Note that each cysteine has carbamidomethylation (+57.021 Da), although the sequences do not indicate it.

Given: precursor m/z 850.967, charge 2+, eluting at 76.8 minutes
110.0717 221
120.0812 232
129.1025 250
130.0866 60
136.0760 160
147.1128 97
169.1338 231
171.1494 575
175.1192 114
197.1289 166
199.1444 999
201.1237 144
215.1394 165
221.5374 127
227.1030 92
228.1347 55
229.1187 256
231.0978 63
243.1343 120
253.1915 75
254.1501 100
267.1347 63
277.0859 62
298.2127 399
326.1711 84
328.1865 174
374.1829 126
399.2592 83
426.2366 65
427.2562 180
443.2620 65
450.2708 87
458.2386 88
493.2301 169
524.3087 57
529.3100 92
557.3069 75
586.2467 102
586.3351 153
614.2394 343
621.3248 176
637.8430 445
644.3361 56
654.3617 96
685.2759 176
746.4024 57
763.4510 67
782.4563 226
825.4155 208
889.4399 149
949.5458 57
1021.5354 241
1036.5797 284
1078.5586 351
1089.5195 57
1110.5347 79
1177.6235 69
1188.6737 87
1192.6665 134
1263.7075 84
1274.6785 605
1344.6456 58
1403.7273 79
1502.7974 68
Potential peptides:
1. VVVEPVGPVGFKPETF: 99%
Modified residues: none
Monoisotopic mass: 1699.9185 Da
Intensity explained: 61%
Bond coverage: 10 of 15
Source protein: Large ribosomal subunit protein mL37 (MRPL37, Q9BZE1)
Residues: 396-411
Precursor neutral mass: 1699.919 Da
Fragment annotation:
120.08: F immonium
169.13: internal-PV-CO
171.15: a2
197.13: internal-PV
199.14: b2
201.12: internal-VE-CO
227.10: internal-EP
229.12: internal-VE
231.10: internal-ET
254.15: internal-PVG
267.13: y2
298.21: b3
326.17: internal-VEP
328.19: internal-VVE
399.26: a4
427.26: b4
450.27: internal-PVGPV
493.23: y4
524.31: b5
529.31: internal-PVGFK
621.32: y5
637.84: y12^2+
825.42: y7
1021.54: y9
1078.56: y10
1177.62: y11
1274.68: y12
1403.73: y13
1502.80: y14

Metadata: The sample was prepared from Homo sapiens. Fragmentation was done with HCD.